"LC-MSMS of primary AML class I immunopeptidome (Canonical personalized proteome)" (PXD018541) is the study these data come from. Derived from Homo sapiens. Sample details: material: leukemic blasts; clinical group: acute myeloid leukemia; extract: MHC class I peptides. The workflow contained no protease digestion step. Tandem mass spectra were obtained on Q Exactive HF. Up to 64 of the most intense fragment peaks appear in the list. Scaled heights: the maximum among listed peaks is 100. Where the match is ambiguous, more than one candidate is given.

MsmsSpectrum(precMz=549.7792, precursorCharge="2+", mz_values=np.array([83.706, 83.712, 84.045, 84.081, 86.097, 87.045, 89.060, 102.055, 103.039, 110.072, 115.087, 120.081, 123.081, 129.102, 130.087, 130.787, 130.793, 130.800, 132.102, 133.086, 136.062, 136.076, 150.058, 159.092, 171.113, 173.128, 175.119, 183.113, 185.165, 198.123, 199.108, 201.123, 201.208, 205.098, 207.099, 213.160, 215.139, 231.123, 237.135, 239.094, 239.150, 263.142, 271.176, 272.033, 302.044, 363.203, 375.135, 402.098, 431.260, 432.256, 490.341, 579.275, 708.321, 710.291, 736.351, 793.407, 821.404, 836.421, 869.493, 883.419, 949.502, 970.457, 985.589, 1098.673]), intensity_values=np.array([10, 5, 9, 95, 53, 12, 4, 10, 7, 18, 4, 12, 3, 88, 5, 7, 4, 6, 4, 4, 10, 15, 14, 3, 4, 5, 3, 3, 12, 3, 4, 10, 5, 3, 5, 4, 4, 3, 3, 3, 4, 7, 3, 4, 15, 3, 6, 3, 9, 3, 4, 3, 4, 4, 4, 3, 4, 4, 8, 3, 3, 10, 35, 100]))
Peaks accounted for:
y1: 150.058
y2: 263.142
y6: 736.351
y7: 883.419
y8: 970.457
b3: 363.203
b7: 836.421
b8: 949.502
b2-H2O: 198.123
b2-NH3: 199.108
immonium E-H2O: 84.045
immonium K-NH3: 84.081
immonium L/I: 86.097
immonium E: 102.055
immonium F: 120.081
Sequence: KSFSKEELM (very strong, 99%)
PTMs: none; Monoisotopic mass: 1097.5427 Da; Mass error: +1.0 ppm; Share of listed intensity explained: 32%; Bond coverage: 5 of 8; Observed mass: 1097.544 Da